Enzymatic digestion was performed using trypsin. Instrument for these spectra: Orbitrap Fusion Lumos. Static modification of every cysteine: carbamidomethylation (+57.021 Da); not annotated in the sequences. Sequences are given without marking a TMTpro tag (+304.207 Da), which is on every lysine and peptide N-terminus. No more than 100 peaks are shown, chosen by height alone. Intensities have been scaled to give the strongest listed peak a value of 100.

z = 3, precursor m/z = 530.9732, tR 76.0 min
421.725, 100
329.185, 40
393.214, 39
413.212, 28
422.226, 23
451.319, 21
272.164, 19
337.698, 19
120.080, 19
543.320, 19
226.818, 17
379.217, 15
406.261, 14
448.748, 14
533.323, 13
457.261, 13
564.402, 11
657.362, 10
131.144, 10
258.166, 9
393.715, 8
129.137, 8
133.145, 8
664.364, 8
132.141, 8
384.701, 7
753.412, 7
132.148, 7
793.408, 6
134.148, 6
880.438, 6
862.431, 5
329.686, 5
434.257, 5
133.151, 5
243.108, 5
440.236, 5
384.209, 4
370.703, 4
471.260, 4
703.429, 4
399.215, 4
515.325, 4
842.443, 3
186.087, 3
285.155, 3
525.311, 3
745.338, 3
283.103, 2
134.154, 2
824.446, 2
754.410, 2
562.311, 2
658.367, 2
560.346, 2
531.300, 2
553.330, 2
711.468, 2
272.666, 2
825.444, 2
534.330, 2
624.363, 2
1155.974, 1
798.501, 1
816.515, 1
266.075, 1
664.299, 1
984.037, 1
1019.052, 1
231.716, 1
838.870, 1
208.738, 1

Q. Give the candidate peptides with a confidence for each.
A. EVMESFIK
Estimated confidence: very high

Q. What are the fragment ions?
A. y1 = 451.319 | y2 = 564.402 | y3 = 711.468 | y4 = 798.501 | b1 = 434.257 | b2 = 533.323 | b3 = 664.364 | b4 = 793.408 | b5 = 880.438 | b5-H2O = 862.431 | a1 = 406.261 | imm(F) = 120.080 | reporter = 129.137 | reporter = 131.144 | reporter = 132.141 | reporter = 132.148 | reporter = 133.145 | reporter = 133.151 | reporter = 134.148 | reporter = 134.154 | b2 M+1 = 534.330

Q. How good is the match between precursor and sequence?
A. The m/z calculates to 530.9734, so the error is -0.4 ppm.